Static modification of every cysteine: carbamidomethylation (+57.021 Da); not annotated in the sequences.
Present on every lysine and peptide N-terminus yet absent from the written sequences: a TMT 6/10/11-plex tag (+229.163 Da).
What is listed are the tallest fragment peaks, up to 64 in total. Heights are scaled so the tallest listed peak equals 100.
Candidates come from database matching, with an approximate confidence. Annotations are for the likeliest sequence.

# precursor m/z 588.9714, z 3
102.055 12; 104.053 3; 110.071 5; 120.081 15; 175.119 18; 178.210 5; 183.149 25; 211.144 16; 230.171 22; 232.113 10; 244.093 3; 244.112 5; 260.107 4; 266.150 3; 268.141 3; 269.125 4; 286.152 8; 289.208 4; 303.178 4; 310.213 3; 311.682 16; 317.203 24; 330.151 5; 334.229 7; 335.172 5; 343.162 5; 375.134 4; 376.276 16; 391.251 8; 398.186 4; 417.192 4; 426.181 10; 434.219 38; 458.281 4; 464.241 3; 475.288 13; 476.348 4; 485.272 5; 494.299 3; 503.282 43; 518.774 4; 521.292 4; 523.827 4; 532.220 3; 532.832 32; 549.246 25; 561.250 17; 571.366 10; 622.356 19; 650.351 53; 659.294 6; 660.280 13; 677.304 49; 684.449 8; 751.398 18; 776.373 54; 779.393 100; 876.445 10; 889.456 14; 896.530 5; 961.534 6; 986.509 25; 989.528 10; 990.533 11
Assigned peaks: y1 = 175.12, y2 = 303.18, y3 = 434.22, y4 = 549.25, y5 = 677.30, y6 = 776.37, y7 = 889.46, y8 = 986.51, b1 = 317.20, b2 = 503.28, b3 = 650.35, b4 = 779.39, b5 = 876.45, b6 = 989.53, y2-17 = 286.15, y3-17 = 417.19, y4-17 = 532.22, y5-18 = 659.29, y5-17 = 660.28, y5-18^2 = 330.15, b2-18 = 485.27, a1 = 289.21, a2 = 475.29, a3 = 622.36, a4 = 751.40, a6 = 961.53, PL-28 internal = 183.15, PL internal = 211.14, MQ-28 internal = 232.11, QD internal = 244.09, MQ internal = 260.11, PLV internal = 310.21, VQD internal = 343.16, QDM internal = 375.13, imm. E = 102.06, imm. M = 104.05, imm. F = 120.08, tag ion = 230.17, b6 iso1 = 990.53
Suggested sequence: SWFEPLVQDMQR
Confidence in the match: 0.99
Calculated mass: 1763.8868 Da
Error: +3.2 ppm
Intensity explained: 79%
Bond coverage: 11 of 11
Protein: Apolipoprotein E (NOP53, A0ABI7Y5R7)
Species: Felis catus
Precursor neutral mass: 1763.892 Da
Stretches of unproven order: none

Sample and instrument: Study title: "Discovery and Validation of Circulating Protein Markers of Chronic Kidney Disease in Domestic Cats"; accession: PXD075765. The sample was taken from Felis catus. The study sought serum protein biomarkers for early detection of chronic kidney disease in domestic cats. Serum from cats with chronic kidney disease and healthy control cats was profiled by shotgun proteomics in two independent cohorts. The digest was prepared with trypsin. Acquired on Orbitrap Fusion Lumos.